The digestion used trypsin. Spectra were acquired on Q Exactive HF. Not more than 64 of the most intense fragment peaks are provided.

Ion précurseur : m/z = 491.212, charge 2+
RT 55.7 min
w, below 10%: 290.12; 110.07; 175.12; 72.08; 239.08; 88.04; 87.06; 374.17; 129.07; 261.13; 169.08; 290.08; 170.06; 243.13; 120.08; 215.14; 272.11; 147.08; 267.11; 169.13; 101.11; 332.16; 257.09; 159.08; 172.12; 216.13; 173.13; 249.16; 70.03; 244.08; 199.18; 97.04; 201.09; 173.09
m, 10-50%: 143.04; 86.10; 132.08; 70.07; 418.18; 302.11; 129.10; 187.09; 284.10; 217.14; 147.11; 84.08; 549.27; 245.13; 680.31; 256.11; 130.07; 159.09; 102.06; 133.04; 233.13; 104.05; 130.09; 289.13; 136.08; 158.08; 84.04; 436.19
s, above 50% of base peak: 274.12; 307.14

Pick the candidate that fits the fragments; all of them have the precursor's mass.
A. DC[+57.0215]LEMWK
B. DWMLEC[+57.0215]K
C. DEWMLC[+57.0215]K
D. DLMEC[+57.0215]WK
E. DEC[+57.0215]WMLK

B, that is, DWMLEC[+57.0215]K.

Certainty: firm
Fragment annotation: immonium E-H2O = 84.04; immonium K-NH3 = 84.08; immonium L/I = 86.10; a1 = 88.04; immonium K = 101.11; immonium E = 102.06; immonium M = 104.05; y1-H2O = 129.10; y1-NH3 = 130.09; immonium C(cam) = 133.04; y1 = 147.11; immonium W = 159.09; internal LE-CO = 215.14; internal ML-CO = 217.14; internal LE = 243.13; internal ML = 245.13; a2 = 274.12; b2-H2O = 284.10; y2-H2O = 289.13; internal EC[+57.0215] = 290.08; y2-NH3 = 290.12; b2 = 302.11; y2 = 307.14; internal MLE = 374.17; y3-H2O = 418.18; y3 = 436.19; y4 = 549.27; y5 = 680.31